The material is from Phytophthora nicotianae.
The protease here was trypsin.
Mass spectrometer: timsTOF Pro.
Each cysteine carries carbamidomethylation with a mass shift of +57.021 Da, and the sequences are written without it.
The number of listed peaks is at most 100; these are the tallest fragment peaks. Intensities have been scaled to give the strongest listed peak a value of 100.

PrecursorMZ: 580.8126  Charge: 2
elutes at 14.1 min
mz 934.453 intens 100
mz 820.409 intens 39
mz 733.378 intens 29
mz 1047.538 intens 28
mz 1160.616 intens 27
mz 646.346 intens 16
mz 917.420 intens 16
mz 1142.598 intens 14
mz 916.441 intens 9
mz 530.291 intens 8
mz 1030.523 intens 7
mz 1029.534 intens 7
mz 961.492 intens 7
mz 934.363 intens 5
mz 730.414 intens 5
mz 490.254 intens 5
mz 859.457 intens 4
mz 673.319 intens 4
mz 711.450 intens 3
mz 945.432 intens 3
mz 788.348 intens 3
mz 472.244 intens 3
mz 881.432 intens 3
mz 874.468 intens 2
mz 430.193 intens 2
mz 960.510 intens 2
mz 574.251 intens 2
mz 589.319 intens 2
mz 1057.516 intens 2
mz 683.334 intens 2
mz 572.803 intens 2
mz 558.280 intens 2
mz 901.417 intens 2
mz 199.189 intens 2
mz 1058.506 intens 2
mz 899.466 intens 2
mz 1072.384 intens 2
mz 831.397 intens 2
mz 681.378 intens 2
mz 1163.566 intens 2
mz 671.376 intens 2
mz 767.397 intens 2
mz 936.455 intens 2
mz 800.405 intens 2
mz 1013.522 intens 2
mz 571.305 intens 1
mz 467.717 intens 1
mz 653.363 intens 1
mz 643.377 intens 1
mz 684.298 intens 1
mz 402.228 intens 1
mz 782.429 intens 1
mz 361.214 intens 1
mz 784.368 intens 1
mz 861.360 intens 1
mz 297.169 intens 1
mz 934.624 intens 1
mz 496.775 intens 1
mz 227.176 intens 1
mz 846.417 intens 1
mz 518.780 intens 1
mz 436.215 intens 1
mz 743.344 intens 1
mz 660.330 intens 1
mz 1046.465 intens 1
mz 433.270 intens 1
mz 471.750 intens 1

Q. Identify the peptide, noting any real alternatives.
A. ILNSSGVEVDK, probability 99%

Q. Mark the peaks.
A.
y_3	361.21
y_4	490.25
y_5	589.32
y_6	646.35
y_7	733.38
y_8	820.41
y_9	934.45
y_10	1047.54
b_2	227.18
b_7	671.38
y_4-H2O	472.24
y_5-H2O	571.31
y_9-H2O	916.44
y_9-NH3	917.42
y_10-H2O	1029.53
y_10-NH3	1030.52
b_7-H2O	653.36
a_7	643.38
precursor	1160.62

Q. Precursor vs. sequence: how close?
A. Calculation gives m/z 580.8115, hence an error of +1.9 ppm.